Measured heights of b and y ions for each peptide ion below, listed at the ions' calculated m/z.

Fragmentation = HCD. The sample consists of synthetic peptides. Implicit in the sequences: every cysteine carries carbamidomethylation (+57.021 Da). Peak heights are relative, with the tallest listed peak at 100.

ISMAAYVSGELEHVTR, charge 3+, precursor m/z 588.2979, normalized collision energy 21
175.119  1 y1+
201.123  27 b2+
276.167  1 y2+
332.164  6 b3+
377.714  1 y6++
403.201  9 b4+
470.746  7 y8++
474.238  6 b5+
512.294  2 y4+
514.262  17 y9++
563.796  25 y10++
637.301  3 b6+
641.337  2 y5+
645.328  52 y11++
680.846  65 y12++
716.365  70 y13++
736.370  1 b7+
754.421  1 y6+
781.885  100 y14++
825.401  91 y15++
940.485  3 y8+
1027.517  7 y9+
1126.585  2 y10+

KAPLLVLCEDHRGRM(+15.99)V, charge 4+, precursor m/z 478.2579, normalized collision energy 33
118.086  9 y1+
200.139  5 b2+
262.184  1 b5++
297.192  4 b3+
311.718  1 b6++
386.206  66 y6++
392.506  4 y9+++
410.276  43 b4+
430.201  8 y10+++
443.719  6 y7++
463.224  2 y11+++
478.262  23 b12+++
508.241  19 y8++
523.360  65 b5+
570.964  1 y14+++
588.256  87 y9++
622.429  23 b6+
634.345  5 y5+
644.798  100 y10++
694.332  27 y11++
735.513  1 b7+
750.874  5 y12++

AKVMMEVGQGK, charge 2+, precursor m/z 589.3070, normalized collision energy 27
147.113  4 y1+
200.139  84 b2+
204.134  13 y2+
299.208  39 b3+
332.193  5 y3+
389.214  25 y4+
430.248  13 b4+
488.283  18 y5+
489.741  2 y9++
553.788  27 y10++
561.289  8 b5+
617.325  23 y6+
690.331  5 b6+
748.366  42 y7+
789.400  6 b7+
846.421  2 b8+
879.406  86 y8+
974.480  4 b9+
978.475  100 y9+
1031.501  2 b10+

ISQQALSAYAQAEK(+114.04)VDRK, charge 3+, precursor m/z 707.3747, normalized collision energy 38
147.113  14 y1+
201.123  27 b2+
303.214  74 y2+
329.182  8 b3+
418.241  23 y3+
457.241  10 b4+
480.267  9 y7++
517.309  27 y4+
528.278  12 b5+
544.296  12 y8++
579.815  23 y9++
661.347  25 y10++
696.865  15 y11++
740.381  28 y12++
759.447  41 y5+
796.923  15 y13++
832.442  16 y14++
888.490  53 y6+
959.527  100 y7+
1087.585  63 y8+
1158.623  90 y9+
1321.686  49 y10+
1392.723  26 y11+
1479.755  42 y12+
1592.839  9 y13+
1663.876  5 y14+